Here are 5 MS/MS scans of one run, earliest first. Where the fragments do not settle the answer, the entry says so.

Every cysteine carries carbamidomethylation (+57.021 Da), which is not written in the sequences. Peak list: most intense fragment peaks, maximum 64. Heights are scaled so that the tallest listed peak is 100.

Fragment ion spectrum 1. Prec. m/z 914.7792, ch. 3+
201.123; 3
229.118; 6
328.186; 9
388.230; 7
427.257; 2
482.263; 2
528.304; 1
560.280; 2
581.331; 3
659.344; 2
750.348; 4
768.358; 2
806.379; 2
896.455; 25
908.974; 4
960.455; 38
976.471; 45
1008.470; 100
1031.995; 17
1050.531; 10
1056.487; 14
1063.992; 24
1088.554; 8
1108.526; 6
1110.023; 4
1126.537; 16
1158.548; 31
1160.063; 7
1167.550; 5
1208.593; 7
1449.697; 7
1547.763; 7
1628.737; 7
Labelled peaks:
388.230,y4
560.280,y6 +GD
659.344,y7 +V
806.379,y8 +M[+15.9949]
960.455,y10 +PG
1088.554,y11 +K
1008.470,y19^2+
1158.548,y22^2+ +TAQ
229.118,b2 +DL
328.186,b3 +V
427.257,b4 +V
528.304,b5 +T
896.455,y10-64
1547.763,y15-64
976.471,y19-64^2+
1063.992,y20-17^2+
1126.537,y22-64^2+
581.331,b6-18
201.123,a2
Candidates, best first:
  DLVVTAQPGSYYTVCKPGM[+15.9949]VGDGVGR (90%)
Elemental formula: C118H188N32O39S2
Calculated monoisotopic mass: 2741.3153 Da
Explained intensity: 77%
Backbone bonds with an ion: 11 of 25
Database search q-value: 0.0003
Precursor neutral mass: 2741.316 Da
Residues the ladder does not order: D1-L2, A6-Q7, P8-C15, P17-G18, G21-D22, G23-R26

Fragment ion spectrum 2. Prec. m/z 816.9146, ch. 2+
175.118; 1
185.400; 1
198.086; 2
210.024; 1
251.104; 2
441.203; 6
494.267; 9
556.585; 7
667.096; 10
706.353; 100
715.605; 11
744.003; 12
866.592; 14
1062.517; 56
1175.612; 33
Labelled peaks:
175.118,y1 +R
494.267,y4 +ATF
706.353,y6 +PD
1062.517,y9 +LQD
1175.612,y10 +I
198.086,b2-18
441.203,b4-17
Candidates, best first:
  QSIEILQDPDATFR (90%)
Elemental formula: C71H113N19O25
Calculated monoisotopic mass: 1631.8155 Da
Explained intensity: 78%
Backbone bonds with an ion: 5 of 13
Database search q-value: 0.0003
Precursor neutral mass: 1631.815 Da
Residues the ladder does not order: Q1-E4, L6-D8, P9-D10, A11-F13

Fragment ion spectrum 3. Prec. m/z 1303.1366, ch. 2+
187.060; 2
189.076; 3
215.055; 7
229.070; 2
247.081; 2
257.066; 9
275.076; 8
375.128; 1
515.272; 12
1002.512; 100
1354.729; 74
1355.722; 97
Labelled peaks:
515.272,y4
1002.512,y8
1354.729,y12
1355.722,y12 iso1
Candidates, best first:
  FVVTCCAVDAQPVGVPVYQPGWR (60%)
Precursor neutral mass: 2604.259 Da

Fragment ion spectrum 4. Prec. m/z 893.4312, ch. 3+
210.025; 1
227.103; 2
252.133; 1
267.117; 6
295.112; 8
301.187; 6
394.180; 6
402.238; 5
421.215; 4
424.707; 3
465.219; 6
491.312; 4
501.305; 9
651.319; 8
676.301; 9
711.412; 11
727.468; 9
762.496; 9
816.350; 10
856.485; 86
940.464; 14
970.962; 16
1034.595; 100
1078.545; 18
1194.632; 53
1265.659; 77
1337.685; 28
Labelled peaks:
301.187,y3 +GPK
402.238,y4 +T
501.305,y5 +V
727.468,y7 +LL
1034.595,y10 +GSY
1194.632,y11 +C
1265.659,y12 +A
295.112,b2 +MY
394.180,b3 +V
465.219,b4 +A
651.319,b6 +VS
267.117,a2
227.103,internal-PE
Candidates, best first:
  MYVAVSSPEYSGAAACGSYLLVTGPK (90%)
Elemental formula: C119H184N28O38S2
Calculated monoisotopic mass: 2677.2768 Da
Explained intensity: 58%
Backbone bonds with an ion: 11 of 25
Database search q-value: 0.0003
Precursor neutral mass: 2677.272 Da
Residues the ladder does not order: M1-Y2, V5-S6, S7-A14, G17-Y19, G24-K26

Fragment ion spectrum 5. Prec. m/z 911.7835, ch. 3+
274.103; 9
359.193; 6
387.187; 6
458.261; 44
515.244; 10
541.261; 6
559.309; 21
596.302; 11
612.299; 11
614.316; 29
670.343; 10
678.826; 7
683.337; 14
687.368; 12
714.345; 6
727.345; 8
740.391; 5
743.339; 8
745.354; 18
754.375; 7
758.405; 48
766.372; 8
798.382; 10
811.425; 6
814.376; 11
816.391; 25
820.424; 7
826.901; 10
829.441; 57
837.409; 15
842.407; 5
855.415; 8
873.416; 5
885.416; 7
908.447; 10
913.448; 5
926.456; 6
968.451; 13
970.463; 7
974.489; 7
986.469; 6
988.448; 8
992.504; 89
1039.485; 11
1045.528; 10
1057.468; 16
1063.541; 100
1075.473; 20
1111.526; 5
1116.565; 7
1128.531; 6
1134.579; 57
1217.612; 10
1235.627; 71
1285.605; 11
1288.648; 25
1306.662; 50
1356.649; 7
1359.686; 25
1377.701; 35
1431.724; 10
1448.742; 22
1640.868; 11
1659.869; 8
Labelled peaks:
458.261,y4
559.309,y5 +T
687.368,y6 +Q
758.405,y7 +A
829.441,y8 +A
992.504,y9 +Y
1063.541,y10 +A
1134.579,y11 +A
1235.627,y12 +T
1306.662,y13 +A
1377.701,y14 +A
1448.742,y15 +A
274.103,b3 +SAD
387.187,b4 +I
515.244,b5 +Q
614.316,b6 +V
745.354,b7 +M
816.391,b8 +A
873.416,b9 +G
988.448,b10 +D
1075.473,b11 +S
1285.605,b13 +PL
1356.649,b14 +A
670.343,y6-17
740.391,y7-18
811.425,y8-18
974.489,y9-18
1045.528,y10-18
1116.565,y11-18
1217.612,y12-18
1288.648,y13-18
1359.686,y14-18
1431.724,y15-17
1640.868,y17-18
596.302,b6-18
727.345,b7-18
798.382,b8-18
1057.468,b11-18
359.193,a4
Candidates, best first:
  SADIQVMAGDSPLAAATAAYAAQTPVDK (99%)
Elemental formula: C117H189N31O42S
Calculated monoisotopic mass: 2732.3327 Da
Explained intensity: 82%
Backbone bonds with an ion: 21 of 27
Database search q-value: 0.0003
Precursor neutral mass: 2732.329 Da
Residues the ladder does not order: S1-D3, P12-L13, P25-K28

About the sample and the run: Sample: Clavibacter nebraskensis NCPPB 2581. Secretomes of a highly aggressive and a weakly aggressive Clavibacter nebraskensis strain were compared after growth in host (corn) and non-host (tomato) xylem sap. The design crosses two strains with two xylem sap media, with biological replicates, analysed by bottom-up proteomics. The sample: material: bacterial secretome; strain: DOAB232 (weakly aggressive); medium: tomato xylem sap (non-host). Enzymatic digestion was performed using trypsin. Source instrument: Q Exactive.